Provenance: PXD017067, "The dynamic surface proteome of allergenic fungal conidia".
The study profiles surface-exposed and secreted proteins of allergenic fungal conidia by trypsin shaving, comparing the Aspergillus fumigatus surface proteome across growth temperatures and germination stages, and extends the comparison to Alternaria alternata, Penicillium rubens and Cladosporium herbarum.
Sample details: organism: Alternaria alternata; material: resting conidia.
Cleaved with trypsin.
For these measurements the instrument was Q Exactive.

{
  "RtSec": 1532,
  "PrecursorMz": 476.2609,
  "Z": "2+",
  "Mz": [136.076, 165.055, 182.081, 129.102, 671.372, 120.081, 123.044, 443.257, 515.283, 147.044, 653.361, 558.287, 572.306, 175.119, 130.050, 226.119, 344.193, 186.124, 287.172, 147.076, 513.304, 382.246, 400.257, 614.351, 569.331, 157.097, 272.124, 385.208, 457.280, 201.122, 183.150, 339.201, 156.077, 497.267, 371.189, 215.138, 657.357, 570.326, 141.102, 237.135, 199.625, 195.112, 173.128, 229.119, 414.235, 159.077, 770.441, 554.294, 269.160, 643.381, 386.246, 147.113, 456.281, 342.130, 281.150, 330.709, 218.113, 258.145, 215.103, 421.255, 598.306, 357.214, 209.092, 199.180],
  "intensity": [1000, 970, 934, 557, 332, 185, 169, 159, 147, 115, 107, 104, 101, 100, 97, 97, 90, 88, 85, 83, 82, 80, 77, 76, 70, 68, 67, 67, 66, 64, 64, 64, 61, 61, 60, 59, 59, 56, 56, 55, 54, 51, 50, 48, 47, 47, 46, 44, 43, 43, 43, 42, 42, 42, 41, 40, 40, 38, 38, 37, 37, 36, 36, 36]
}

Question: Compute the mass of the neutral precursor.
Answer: In daltons, 950.507, from (m/z − 1.00728) × 2.

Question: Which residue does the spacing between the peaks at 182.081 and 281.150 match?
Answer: Gap of 99.069 observed, consistent with residue mass 99.068 for valine (V).

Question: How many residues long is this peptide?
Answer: Length: 9 residues.

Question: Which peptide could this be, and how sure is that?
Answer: TGKLDVGVY (almost certain, 99%)

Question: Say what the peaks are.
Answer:
imm. Y	136.076
b2	159.077
y1	182.081
b5^2+	258.145
b3-18	269.160
int DVG	272.124
y2	281.150
b3	287.172
int KLD	357.214
b4-18	382.246
int LDVG	385.208
b4	400.257
int GKLD	414.235
int KLDV	456.281
b5-18	497.267
b5	515.283
b6	614.351
a7	643.381
b7-18	653.361
b7	671.372
b8	770.441

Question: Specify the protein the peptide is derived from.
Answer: Adenosylhomocysteinase (AA0117_g173, A0A4Q4NWI7, Alternaria alternata), residues 393 to 401 (other genes whose proteins hold it: 1).